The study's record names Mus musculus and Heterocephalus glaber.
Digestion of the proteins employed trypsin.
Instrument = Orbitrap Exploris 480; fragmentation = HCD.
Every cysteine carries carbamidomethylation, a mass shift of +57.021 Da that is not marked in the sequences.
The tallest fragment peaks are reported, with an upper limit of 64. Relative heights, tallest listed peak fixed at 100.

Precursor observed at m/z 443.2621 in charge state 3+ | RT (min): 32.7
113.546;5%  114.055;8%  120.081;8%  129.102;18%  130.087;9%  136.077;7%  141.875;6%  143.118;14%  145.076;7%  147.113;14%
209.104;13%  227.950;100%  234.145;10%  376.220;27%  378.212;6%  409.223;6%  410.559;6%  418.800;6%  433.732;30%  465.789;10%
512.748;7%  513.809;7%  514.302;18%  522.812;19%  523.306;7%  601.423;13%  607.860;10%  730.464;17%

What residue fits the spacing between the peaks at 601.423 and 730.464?
They sit 129.041 apart, and that matches glutamate (E) (residue mass 129.043).

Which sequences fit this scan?
[Acetyl]-AGLNSLEAVKRK [secure, 99%]

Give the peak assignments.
{"114.055": "b1", "129.102": "y1-H2O", "130.087": "y1-NH3", "147.113": "y1", "465.789": "y8²⁺", "513.809": "y9-H2O²⁺", "514.302": "y9-NH3²⁺", "522.812": "y9²⁺", "601.423": "y5", "607.860": "y11²⁺", "730.464": "y6"}

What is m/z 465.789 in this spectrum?
At m/z 465.789 the ion is y8²⁺, which denotes the last 8 residues (SLEAVKRK), charge 2+.